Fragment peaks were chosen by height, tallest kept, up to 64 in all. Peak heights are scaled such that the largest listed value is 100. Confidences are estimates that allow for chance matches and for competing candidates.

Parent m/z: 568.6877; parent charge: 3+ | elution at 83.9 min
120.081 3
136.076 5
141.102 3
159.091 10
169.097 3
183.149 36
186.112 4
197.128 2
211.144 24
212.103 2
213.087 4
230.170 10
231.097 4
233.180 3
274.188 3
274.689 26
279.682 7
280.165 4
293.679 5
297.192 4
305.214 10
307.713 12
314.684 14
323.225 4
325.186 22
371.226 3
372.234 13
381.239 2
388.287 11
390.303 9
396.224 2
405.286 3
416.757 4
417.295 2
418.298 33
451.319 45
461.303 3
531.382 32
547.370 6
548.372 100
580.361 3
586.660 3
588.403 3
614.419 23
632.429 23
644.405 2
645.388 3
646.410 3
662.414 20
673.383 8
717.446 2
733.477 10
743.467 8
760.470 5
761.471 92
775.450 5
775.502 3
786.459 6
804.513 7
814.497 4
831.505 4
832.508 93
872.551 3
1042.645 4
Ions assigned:
141.10  AP-CO internal
169.10  AP internal
183.15  PL-CO internal
211.14  PL internal
212.10  NP internal
213.09  TE-H2O internal
231.10  TE internal
274.69  y2²⁺
305.21  intact tag
325.19  PLN internal
390.30  a1
396.22  APLN internal
418.30  b1
451.32  y1
531.38  b2
548.37  y2
614.42  b3-H2O
632.43  b3
644.41  y3-H2O
645.39  y3-NH3
662.41  y3
733.48  a4
743.47  b4-H2O
761.47  b4
775.50  y4
804.51  a5
814.50  b5-H2O
832.51  b5
872.55  y5
1042.65  b7
Interpretation: [+304.2071]-LLTEAPLNPK[+304.2071]
Estimated confidence: very strong, 99%
Also possible: none
Modified residues: a TMTpro tag on the N-terminus and a TMTpro tag on K10
Theoretical neutral mass: 1703.0479 Da
Share of listed intensity explained: 78%
Bonds covered: 9 of 9
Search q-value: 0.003
Observed mass: 1703.041 Da
Specificity: one end was not made by the enzyme
Stretches of unproven order: none

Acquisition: Taxon: Homo sapiens. The sample was digested using trypsin. Mass spectrometer Orbitrap Exploris 480, fragmentation HCD.